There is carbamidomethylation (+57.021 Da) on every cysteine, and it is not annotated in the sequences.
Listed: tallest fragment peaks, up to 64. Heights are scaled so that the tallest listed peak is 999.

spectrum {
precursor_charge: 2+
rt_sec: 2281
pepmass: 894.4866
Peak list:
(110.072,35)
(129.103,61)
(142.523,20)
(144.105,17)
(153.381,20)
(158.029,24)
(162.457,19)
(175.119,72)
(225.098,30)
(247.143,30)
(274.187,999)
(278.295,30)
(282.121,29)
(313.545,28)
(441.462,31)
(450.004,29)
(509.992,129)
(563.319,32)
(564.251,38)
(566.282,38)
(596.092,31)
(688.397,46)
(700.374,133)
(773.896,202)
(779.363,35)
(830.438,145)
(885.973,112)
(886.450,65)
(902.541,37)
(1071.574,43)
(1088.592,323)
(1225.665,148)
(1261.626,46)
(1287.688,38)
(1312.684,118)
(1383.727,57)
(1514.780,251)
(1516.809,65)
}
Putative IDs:
* KLYASHGETISVLDVR (99%)
Modified residues: none | Molecular formula: C79H130N22O25 | Calculated monoisotopic mass: 1786.9577 Da | Share of listed intensity explained: 79% | Bond coverage: 10 of 15 | Species: Homo sapiens | Precursor neutral mass: 1786.959 Da | Order not fixed by the main ion series: G7-E8, T9-I10, S11-D14
Labelled peaks: 175.119 is y1 | 274.187 is y2 | 688.397 is y6 | 1088.592 is y10 | 1225.665 is y11 | 1312.684 is y12 | 1383.727 is y13 | 773.896 is y14++ | 830.438 is y15++ | 563.319 is b5 | 700.374 is b6 | 886.450 is b8 | 1514.780 is b14 | 1071.574 is y10-NH3 | 885.973 is precursor-NH3++ | 225.098 is int. SH | 282.121 is int. SHG | 110.072 is immonium H

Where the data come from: organism=Homo sapiens. Fragmentation | HCD.